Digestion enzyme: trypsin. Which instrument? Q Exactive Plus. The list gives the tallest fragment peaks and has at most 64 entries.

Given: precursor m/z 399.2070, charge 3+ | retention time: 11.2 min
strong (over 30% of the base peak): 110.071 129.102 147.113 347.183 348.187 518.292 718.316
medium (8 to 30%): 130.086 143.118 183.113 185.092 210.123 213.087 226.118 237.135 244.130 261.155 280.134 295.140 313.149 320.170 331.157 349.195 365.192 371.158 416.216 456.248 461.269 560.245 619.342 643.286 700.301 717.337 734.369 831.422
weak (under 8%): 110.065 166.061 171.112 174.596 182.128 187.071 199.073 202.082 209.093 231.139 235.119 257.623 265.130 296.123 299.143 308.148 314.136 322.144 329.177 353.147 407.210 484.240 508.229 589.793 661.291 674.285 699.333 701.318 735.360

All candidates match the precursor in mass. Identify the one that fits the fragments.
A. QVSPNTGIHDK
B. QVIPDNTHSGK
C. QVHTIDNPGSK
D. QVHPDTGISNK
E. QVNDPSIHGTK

Answer: D
In terms of matched b and y ions, the counts are 1 for A, 1 for B, 4 for C, 12 for D and 1 for E.

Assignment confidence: almost certain, 99%
Peak annotations: {"imm H": 110.07, "y1-H2O": 129.10, "y1-NH3": 130.09, "int(GI-CO)": 143.12, "y1": 147.11, "int(GI)": 171.11, "y3²⁺": 174.60, "int(PD-CO)": 185.09, "int(SN)": 202.08, "b2-H2O": 210.12, "int(PD)": 213.09, "y4²⁺": 231.14, "int(HP)": 235.12, "int(VH)": 237.14, "y2-NH3": 244.13, "y2": 261.16, "b5-H2O²⁺": 280.13, "int(PDT-H2O)": 296.12, "int(PDT)": 314.14, "y3-NH3": 331.16, "b3-H2O": 347.18, "y3": 348.19, "b3": 365.19, "int(PDTG)": 371.16, "y8-H2O²⁺": 407.21, "y8²⁺": 416.22, "y4": 461.27, "int(PDTGI)": 484.24, "y5": 518.29, "b5-NH3": 560.25, "y6": 619.34, "b6-NH3": 661.29, "b7-H2O": 717.34, "b7-NH3": 718.32, "y7": 734.37, "y8": 831.42}